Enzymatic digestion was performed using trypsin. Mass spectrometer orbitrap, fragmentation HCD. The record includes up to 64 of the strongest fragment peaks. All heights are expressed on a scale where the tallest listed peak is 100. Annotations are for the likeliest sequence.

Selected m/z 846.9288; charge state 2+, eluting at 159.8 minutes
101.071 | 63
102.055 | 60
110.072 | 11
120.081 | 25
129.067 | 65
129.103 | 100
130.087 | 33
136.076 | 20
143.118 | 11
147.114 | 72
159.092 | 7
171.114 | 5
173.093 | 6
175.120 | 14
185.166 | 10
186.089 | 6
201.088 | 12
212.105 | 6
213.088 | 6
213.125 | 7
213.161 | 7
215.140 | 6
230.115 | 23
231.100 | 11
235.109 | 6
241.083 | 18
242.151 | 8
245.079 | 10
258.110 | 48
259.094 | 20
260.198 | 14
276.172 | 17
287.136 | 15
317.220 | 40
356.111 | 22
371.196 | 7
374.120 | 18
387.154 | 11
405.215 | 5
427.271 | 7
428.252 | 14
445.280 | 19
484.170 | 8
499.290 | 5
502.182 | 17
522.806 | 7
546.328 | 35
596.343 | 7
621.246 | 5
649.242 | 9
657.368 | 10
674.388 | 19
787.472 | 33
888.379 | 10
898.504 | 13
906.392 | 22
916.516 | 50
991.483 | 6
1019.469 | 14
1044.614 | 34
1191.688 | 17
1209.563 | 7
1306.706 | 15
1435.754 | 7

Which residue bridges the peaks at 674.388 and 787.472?
Spacing 113.084 -> leucine or isoleucine (L/I), residue mass 113.084.

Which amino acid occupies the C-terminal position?
Lysine, K.

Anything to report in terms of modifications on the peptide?
Negative.

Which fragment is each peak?
ion	m/z
y(1)-H2O	129.103
y(1)	147.114
b(2)	129.067
a(2)	101.071
Imm-E	102.055
y(8)	916.516
b(3)	258.110
y(3)	317.220
y(5)	546.328
y(9)	1044.614
y(1)-NH3	130.087
y(7)	787.472
Imm-F	120.081
a(3)	230.115
internal-EED-H2O	356.111
b(8)	906.392
internal-EE	259.094
y(6)	674.388
y(4)	445.280
internal-EE-H2O	241.083
internal-EED	374.120
internal-FK	276.172
y(10)	1191.688
b(5)	502.182
internal-TQG	287.136
y(11)	1306.706
y(2)	260.198
y(4)-NH3	428.252
b(9)	1019.469
y(8)-H2O	898.504
internal-AE	201.088
b(4)	387.154
internal-EE-CO	231.100
internal-GI-CO	143.118
internal-ED	245.079
b(8)-H2O	888.379
b(5)-H2O	484.170
internal-LQ	242.151
y(4)-H2O	427.271
y(9)++	522.806
y(12)	1435.754
internal-ELQ	371.196
y(10)++	596.343
internal-QG	186.089
internal-AE-CO	173.093
a(9)	991.483
internal-KELQ	499.290
internal-FKE	405.215
internal-GI	171.114

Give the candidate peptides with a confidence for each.
GAEEDFKELQTQGIK
Conf.: 99%

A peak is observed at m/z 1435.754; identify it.
mz=1435.754; ion=y(12); description=the last 12 residues (EDFKELQTQGIK), charge 1+

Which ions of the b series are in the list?
b2, b3, b4, b5, b8 and b9.